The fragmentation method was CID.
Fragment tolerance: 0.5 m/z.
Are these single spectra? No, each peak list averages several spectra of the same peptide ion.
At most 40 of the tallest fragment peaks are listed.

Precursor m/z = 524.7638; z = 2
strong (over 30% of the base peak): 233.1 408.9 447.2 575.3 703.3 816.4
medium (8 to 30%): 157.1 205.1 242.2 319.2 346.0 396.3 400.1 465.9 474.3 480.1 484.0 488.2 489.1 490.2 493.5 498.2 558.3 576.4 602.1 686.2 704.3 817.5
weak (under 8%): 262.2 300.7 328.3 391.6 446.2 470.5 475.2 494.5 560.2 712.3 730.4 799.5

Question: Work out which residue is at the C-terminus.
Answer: Arginine (R).

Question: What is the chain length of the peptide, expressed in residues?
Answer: It contains 9 residues.

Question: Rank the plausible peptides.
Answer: TMLQQQGSR, 99%

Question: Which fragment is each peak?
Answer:
y2 +SR	262.2
y3 +G	319.2
y4 +Q	447.2
y5 +Q	575.3
y6 +Q	703.3
y7 +L	816.4
y7++	408.9
b2 +TM	233.1
b6	730.4
y1-H2O	157.1
y5-NH3	558.3
y7-NH3	799.5
b3-H2O	328.3
b6-H2O	712.3
a2	205.1
a4	446.2
b4 or y8++	474.3
y5 isotope	576.4
y6 isotope	704.3
y7 isotope	817.5